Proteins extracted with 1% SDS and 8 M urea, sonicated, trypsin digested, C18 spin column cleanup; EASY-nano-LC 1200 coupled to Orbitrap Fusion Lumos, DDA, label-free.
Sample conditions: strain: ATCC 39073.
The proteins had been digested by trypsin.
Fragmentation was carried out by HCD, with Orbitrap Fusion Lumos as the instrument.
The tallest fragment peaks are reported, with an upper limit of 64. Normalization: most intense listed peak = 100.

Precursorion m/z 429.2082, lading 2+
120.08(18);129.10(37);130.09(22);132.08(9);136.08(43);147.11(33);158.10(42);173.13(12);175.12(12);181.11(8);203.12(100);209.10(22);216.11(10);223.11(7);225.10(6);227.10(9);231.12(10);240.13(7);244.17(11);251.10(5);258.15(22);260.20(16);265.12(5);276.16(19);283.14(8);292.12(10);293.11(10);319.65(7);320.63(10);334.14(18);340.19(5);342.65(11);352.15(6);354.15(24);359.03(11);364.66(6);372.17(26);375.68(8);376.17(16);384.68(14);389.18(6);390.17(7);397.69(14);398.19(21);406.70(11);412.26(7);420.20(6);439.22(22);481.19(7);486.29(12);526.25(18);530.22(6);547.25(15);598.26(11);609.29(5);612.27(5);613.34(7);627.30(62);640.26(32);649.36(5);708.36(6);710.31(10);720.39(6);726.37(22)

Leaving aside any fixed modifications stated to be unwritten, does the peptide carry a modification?
No modification to report.

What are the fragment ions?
[(147.11, "y1 +K"), (276.16, "y2 +E"), (439.22, "y3 +Y"), (526.25, "y4 +S"), (627.30, "y5 +T"), (726.37, "y6 +V"), (231.12, "b2 +MV"), (129.10, "y1-H2O"), (130.09, "y1-NH3"), (258.15, "y2-H2O"), (609.29, "y5-H2O"), (708.36, "y6-H2O"), (203.12, "a2"), (420.20, "prec-H2O^2"), (334.14, "int(TSY-H2O)"), (352.15, "int(TSY)"), (481.19, "int(TSYE)"), (136.08, "Y immonium")]

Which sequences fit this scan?
MVTSYEK [99%]

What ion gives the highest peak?
mz=203.12; ion=a2; description=the first 2 residues (MV), charge 1+, minus CO